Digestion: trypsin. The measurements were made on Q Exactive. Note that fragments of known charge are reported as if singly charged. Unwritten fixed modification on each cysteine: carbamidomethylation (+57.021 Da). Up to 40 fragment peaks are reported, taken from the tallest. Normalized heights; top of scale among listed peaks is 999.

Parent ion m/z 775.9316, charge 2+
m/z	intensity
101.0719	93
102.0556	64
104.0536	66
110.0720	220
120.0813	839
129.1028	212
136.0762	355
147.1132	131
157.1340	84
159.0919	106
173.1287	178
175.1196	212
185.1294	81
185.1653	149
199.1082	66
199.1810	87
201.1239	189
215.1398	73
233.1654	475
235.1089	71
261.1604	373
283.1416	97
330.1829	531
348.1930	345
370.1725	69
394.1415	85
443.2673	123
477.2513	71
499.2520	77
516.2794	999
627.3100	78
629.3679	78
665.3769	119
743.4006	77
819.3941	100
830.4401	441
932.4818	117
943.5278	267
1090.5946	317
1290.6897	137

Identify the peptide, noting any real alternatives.
FLSIFISNIPNASK
Confidence: 0.99

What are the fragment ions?
imm(F) (120.0813) | y1-H2O (129.1028) | y1 (147.1132) | int(LS-CO) (173.1287) | int(LS) (201.1239) | a2 (233.1654) | b2 (261.1604) | int(PNA) (283.1416) | b3-H2O (330.1829) | b3 (348.1930) | int(PNAS) (370.1725) | b4-H2O (443.2673) | y5-NH3 (499.2520) | y5 (516.2794) | y6 (629.3679) | y7 (743.4006) | y8 (830.4401) | y9 (943.5278) | y10 (1090.5946)

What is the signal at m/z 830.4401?
The m/z 830.4401 peak is y8, meaning the last 8 residues (SNIPNASK), charge 1+.

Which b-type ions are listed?
b2 and b3.

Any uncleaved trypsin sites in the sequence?
Missed cleavages: none.